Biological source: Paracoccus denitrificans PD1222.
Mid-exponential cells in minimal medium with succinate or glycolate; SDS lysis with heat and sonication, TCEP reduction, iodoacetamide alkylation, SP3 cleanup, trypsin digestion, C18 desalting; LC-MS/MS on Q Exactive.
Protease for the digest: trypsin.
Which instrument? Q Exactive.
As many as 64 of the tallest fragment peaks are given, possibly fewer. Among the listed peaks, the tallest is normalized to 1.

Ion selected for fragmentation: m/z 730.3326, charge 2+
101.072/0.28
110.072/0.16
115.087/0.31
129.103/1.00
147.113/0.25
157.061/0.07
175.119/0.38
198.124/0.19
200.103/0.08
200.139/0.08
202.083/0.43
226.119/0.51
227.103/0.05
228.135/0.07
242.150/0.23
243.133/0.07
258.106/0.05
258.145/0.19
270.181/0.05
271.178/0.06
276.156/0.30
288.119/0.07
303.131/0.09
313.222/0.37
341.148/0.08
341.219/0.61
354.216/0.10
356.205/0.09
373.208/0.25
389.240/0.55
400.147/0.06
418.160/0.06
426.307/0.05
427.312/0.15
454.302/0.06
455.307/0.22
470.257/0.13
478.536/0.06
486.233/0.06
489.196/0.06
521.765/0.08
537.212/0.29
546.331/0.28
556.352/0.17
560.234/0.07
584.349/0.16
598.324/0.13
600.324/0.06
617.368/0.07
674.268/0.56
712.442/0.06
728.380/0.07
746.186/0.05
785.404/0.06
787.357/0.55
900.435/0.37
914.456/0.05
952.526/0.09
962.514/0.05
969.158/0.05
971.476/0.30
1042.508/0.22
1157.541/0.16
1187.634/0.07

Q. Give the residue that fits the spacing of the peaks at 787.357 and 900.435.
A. The residue matching the gap of 113.078 is leucine or isoleucine (L/I), residue mass 113.084.

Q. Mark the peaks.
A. {"y1+ +R": 175.119, "y4+ +C[Carbamidomethyl]SD": 537.212, "y5+ +H": 674.268, "y6+ +L": 787.357, "y7+ +L": 900.435, "y8+ +A": 971.476, "y8++": 486.233, "y9+ +A": 1042.508, "y9++": 521.765, "y10+ +D": 1157.541, "b2+ +SN": 202.083, "b3+ +T": 303.131, "b4+ +D": 418.160, "b5+ +A": 489.196, "b6+ +A": 560.234, "b4-H2O+": 400.147, "int. TDA": 288.119, "imm. H": 110.072}

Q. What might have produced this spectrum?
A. SNTDAALLHC[Carbamidomethyl]SDR
Match probability: 0.99
Other possibilities: n/a

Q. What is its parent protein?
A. Acetyl-coenzyme A synthetase (acsA, A1BAR9), residues 202 to 214.

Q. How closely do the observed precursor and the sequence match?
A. Using the theoretical m/z of 730.3333, one obtains an error of -1.0 ppm.

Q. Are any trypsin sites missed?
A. None.